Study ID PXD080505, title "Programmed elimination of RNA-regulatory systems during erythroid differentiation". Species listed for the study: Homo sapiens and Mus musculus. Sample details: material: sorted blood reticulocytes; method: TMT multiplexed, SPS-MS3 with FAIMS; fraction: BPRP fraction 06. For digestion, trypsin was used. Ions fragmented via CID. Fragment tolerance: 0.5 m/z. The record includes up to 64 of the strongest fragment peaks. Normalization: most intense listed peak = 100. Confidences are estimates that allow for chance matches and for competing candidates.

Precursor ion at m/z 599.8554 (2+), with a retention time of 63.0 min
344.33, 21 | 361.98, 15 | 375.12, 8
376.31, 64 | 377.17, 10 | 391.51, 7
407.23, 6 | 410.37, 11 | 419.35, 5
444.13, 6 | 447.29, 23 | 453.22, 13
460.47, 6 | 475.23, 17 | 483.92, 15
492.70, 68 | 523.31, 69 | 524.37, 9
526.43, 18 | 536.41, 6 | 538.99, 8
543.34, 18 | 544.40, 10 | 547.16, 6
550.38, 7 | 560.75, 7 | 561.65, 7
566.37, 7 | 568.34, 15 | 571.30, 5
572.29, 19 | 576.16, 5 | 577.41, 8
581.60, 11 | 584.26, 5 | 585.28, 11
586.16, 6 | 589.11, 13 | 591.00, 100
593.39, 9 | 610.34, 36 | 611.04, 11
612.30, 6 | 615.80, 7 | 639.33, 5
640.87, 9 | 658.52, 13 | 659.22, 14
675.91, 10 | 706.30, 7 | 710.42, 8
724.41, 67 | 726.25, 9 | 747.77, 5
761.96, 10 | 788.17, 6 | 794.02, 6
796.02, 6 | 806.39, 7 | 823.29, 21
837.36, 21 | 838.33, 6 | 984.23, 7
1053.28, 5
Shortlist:
* LTFLNSFK[+229.1629]	99%
Modifications: a TMT 6/10/11-plex tag on K8; Elemental formula: C55[13C]4H92N11[15N]O14; Monoisotopic mass: 1197.6960 Da; Mass error: +0.2 ppm; Backbone bonds with an ion: 7 of 7; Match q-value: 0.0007; Neutral mass: 1197.696 Da
Fragment matches: 376.31 y_1, 523.31 y_2, 610.34 y_3, 724.41 y_4, 837.36 y_5, 419.35 y_5^2, 492.70 y_6^2, 543.34 y_7^2, 361.98 b_3, 475.23 b_4, 589.11 b_5, 823.29 b_7, 593.39 y_3-NH3, 706.30 y_4-H2O, 344.33 b_3-H2O, 571.30 b_5-H2O, 572.29 b_5-NH3, 659.22 b_6-NH3, 806.39 b_7-NH3, 591.00 precursor-H2O^2, 377.17 y_1 M+1, 524.37 y_2 M+1, 838.33 y_5 M+1